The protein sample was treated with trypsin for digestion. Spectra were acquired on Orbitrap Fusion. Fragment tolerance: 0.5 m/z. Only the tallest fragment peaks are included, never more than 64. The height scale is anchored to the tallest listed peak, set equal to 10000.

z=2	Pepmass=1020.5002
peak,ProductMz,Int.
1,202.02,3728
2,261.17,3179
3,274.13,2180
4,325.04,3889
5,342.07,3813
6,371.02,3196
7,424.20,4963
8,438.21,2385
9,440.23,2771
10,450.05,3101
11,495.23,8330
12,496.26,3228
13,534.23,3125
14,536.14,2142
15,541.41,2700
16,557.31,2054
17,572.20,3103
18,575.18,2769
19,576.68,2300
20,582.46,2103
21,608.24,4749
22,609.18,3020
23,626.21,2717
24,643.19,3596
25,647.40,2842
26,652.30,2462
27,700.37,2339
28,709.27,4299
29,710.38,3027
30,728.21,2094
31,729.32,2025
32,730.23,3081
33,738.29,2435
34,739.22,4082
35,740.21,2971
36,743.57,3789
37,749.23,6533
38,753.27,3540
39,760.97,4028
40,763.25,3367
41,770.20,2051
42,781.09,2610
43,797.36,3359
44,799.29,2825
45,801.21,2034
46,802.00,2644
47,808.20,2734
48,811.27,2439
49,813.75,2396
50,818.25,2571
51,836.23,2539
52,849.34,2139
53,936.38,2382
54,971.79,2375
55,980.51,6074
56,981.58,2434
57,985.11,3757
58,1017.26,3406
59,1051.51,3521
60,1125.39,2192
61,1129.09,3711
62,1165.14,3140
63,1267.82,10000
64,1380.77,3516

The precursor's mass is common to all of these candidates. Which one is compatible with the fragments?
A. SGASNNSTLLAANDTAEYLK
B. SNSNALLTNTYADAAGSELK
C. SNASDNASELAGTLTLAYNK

Option: C; peptide: SNASDNASELAGTLTLAYNK. A count of matched b and y ions gives 0 for A, 4 for B and 12 for C.

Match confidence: almost certain, 99%
Peak labels:
- b2, 202.02
- y2, 261.17
- b4-H2O, 342.07
- y3, 424.20
- y4, 495.23
- y4 isotope, 496.26
- b6-NH3, 572.20
- y5, 608.24
- b7-NH3, 643.19
- y12^2, 647.40
- y6, 709.27
- b8-NH3, 730.23
- y9, 980.51
- y9 isotope, 981.58
- y10, 1051.51
- y13, 1380.77